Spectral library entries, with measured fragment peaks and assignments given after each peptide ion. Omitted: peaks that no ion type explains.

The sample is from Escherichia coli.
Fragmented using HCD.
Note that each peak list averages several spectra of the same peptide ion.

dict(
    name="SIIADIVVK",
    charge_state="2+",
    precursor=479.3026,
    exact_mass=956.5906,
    mz_values=[72.081, 84.081, 86.097, 129.102, 130.086, 147.113, 157.134, 173.128, 185.129, 185.165, 199.180, 201.123, 213.160, 227.176, 228.171, 229.118, 246.181, 314.208, 328.188, 345.250, 385.246, 399.224, 458.334, 573.361, 644.398, 757.482],
    intensity_values=[12.77, 4.92, 69.04, 7.34, 3.20, 6.86, 3.80, 100.00, 3.34, 3.18, 4.99, 27.69, 2.51, 1.35, 1.04, 2.14, 8.02, 1.72, 2.51, 5.65, 4.59, 11.11, 5.02, 6.15, 17.98, 28.47],
    annotation=["imm V", "imm K-NH3", "imm L/I", "y_1-H2O", "y_1-NH3", "y_1", "int. IA-CO", "a_2", "int. IA", "int. IV-CO", "int. II-CO", "b_2", "int. IV", "int. II", "y_2-H2O", "int. DI", "y_2", "b_3", "int. DIV", "y_3", "b_4", "int. ADIV", "y_4", "y_5", "y_6", "y_7"]
)
How sure: 99%

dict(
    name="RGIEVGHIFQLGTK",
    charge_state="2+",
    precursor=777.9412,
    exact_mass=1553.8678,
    mz_values=[110.072, 120.081, 129.102, 130.086, 147.113, 159.077, 201.123, 229.118, 230.150, 242.150, 248.161, 251.150, 276.134, 305.182, 375.207, 418.266, 431.749, 456.257, 505.283, 528.315, 529.299, 555.320, 569.313, 612.349, 693.394, 721.412, 749.406, 769.434, 834.495, 862.492, 981.565, 1009.561, 1109.624, 1137.620],
    intensity_values=[58.94, 42.09, 48.96, 27.33, 51.94, 8.85, 16.29, 15.12, 7.54, 10.16, 16.74, 6.32, 16.02, 35.88, 100.00, 29.53, 45.01, 14.53, 26.40, 6.61, 11.54, 15.84, 38.25, 36.34, 14.01, 14.46, 51.34, 19.67, 27.81, 20.64, 18.50, 19.66, 14.31, 13.57],
    annotation=["imm H", "imm F", "y_1-H2O", "y_1-NH3", "y_1", "int. GT", "int. EV-CO", "int. EV", "y_2-H2O", "int. QL", "y_2", "int. HI", "int. FQ", "y_3", "b_7^2", "y_4", "b_8^2", "b_4", "b_9^2", "y_5-H2O", "y_5-NH3", "b_5", "b_10^2", "b_6", "y_6", "a_7", "b_7", "prec-NH3^2", "a_8", "b_8", "a_9", "b_9", "a_10", "b_10"]
)
How sure: 99%

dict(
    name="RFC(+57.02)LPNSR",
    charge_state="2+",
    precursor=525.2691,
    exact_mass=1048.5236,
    mz_values=[112.087, 120.081, 157.108, 158.092, 175.119, 212.103, 245.125, 262.151, 287.150, 299.135, 304.176, 359.167, 447.180, 456.219, 464.207, 473.246, 516.263, 516.756, 549.296, 560.265, 577.291, 586.329, 746.361, 760.391, 771.361, 788.386, 847.423, 875.418, 876.411, 893.429],
    intensity_values=[54.20, 50.31, 24.58, 38.24, 85.96, 24.89, 16.75, 8.96, 21.65, 15.47, 9.51, 13.26, 33.54, 29.67, 32.20, 38.10, 11.99, 100.00, 67.08, 22.92, 56.98, 17.65, 34.82, 12.95, 10.95, 20.73, 15.69, 10.27, 9.45, 50.63],
    annotation=["imm R-NH3", "imm F", "y_1-H2O", "y_1-NH3", "y_1", "int. PN", "y_2-NH3", "y_2", "b_2-NH3", "int. PNS", "b_2", "y_3-NH3", "b_3-NH3", "y_4-NH3", "b_3", "y_4", "prec-H2O^2", "prec-NH3^2", "a_4", "b_4-NH3", "b_4", "y_5", "y_6", "a_6", "b_6-NH3", "b_6", "a_7", "b_7", "b_7 M+1", "y_7"]
)
How sure: 99%